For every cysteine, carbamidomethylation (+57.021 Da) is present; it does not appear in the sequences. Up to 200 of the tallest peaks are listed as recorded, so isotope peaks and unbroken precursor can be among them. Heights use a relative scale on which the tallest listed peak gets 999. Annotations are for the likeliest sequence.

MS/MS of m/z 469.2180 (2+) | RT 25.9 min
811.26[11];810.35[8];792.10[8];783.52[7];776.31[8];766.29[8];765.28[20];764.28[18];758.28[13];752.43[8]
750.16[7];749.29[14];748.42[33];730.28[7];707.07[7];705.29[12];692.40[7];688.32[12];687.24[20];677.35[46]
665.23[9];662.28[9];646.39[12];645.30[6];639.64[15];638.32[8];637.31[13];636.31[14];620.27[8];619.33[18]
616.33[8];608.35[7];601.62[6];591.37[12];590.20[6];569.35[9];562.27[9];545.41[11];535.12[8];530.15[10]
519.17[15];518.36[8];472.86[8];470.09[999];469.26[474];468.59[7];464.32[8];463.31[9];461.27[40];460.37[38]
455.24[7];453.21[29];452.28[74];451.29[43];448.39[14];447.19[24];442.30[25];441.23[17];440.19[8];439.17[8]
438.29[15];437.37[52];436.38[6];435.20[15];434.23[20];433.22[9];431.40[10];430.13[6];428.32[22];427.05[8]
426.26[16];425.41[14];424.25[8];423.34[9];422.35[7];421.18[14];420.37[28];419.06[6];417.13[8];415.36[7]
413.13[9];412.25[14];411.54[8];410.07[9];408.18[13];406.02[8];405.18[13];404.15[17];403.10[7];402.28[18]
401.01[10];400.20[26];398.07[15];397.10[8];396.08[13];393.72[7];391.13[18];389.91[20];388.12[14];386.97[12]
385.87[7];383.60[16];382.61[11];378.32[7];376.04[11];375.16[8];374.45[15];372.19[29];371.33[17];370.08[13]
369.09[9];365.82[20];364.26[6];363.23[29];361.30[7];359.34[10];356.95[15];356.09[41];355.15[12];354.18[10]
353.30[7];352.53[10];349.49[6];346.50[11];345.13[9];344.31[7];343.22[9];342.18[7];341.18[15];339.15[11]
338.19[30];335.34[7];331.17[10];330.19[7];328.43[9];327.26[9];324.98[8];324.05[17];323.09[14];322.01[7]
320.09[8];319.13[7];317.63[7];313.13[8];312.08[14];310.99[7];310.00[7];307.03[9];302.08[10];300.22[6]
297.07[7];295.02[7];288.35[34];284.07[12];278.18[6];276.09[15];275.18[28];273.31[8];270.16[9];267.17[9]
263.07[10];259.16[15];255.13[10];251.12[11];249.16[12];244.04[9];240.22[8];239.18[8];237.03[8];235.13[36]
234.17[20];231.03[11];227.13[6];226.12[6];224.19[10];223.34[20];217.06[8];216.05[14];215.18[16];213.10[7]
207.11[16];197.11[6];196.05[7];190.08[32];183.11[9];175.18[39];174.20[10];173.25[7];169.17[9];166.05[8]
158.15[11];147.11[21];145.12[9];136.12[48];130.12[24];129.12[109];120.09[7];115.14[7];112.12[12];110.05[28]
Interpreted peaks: [(147.11, "y1 +K"), (275.18, "y2 +K"), (447.19, "y4 +GD"), (518.36, "y5 +A"), (619.33, "y6 +T"), (748.42, "y7 +E"), (190.08, "b1 +(ac)-M(ox)"), (319.13, "b2 +E"), (129.12, "y1-H2O"), (645.30, "b6-H2O"), (460.37, "precursor-H2O++"), (620.27, "y6 isotope"), (749.29, "y7 isotope")]
Top candidate: (ac)-M(ox)ETAGDKK, probability 99%
Mass error: -0.9 ppm
Intensity explained: 8%
Bond coverage: 6 of 7
Organism: Mus musculus
Precursor neutral mass: 936.421 Da

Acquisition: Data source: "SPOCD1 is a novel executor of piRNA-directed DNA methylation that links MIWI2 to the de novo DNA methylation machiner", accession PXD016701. The specimen is from Mus musculus. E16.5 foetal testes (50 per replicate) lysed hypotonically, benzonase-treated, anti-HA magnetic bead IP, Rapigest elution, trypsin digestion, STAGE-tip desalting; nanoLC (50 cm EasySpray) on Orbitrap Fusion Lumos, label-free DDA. Experimental condition: material: foetal testis; time: embryonic day 16.5; genotype: wild type; treatment: benzonase; extract: anti-HA immunoprecipitation. Digestion was done with trypsin. Data were collected with HCD fragmentation on Orbitrap Fusion Lumos. Fragment tolerance: 0.5 m/z.